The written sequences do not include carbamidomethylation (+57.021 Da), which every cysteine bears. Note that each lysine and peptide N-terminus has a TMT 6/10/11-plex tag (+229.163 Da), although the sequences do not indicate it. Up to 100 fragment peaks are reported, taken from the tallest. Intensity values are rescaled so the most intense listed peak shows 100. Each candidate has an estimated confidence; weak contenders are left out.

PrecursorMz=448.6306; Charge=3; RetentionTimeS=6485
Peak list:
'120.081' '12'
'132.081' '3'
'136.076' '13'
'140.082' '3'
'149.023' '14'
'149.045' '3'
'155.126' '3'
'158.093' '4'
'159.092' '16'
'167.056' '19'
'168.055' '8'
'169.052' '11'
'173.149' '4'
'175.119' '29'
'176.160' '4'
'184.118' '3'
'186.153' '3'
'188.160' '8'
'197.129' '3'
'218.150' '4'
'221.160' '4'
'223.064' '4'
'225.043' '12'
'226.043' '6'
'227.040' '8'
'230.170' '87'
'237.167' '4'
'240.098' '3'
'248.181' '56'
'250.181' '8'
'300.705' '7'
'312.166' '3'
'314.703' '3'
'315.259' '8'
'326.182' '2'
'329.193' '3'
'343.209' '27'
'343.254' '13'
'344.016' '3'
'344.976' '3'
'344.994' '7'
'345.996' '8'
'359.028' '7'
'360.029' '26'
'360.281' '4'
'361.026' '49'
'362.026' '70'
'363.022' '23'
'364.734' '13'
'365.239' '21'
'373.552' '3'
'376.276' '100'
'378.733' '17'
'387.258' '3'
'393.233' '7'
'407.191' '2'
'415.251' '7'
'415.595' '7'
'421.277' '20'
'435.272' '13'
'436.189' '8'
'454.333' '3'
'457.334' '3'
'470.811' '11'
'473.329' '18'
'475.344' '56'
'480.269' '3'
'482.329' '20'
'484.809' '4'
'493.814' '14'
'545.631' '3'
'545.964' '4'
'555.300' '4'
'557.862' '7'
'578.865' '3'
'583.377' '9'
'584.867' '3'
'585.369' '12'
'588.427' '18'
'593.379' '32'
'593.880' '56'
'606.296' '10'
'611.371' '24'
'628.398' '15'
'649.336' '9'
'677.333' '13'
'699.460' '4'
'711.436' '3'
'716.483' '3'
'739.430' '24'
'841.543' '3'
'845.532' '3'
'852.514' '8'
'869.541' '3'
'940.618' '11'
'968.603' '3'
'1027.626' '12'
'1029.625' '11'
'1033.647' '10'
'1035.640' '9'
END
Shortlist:
1. LREQIVK (confidence 60%)
2. LREQLVK (confidence 35%)
The I/L forms fit the peaks equally well.
Precursor neutral mass: 1342.870 Da
Peaks accounted for (top candidate): tag ion 230.170, b2^2 250.181, b3^2 314.703, a1 315.259, b1 343.254, y1 376.276, b4^2 378.733, b5^2 435.272, y2-18 457.334, y2 475.344, b2-17 482.329, b6^2 484.809, y3 588.427, b3-17 611.371, b3 628.398, y4-17 699.460, y4 716.483, b4-17 739.430, a5 841.543, y5 845.532, b5-17 852.514, b5 869.541, a6 940.618, b6 968.603

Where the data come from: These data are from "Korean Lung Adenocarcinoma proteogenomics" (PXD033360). The sample was prepared from Homo sapiens. Experimental condition: material: lung tissue; clinical group: never-smoker lung adenocarcinoma without EGFR or ALK alteration; extract: tryptic peptides, high-pH reversed-phase fraction, global proteome; fraction: 11. Enzymatic digestion was performed using trypsin. Fragmentation by HCD; spectra measured on Q Exactive.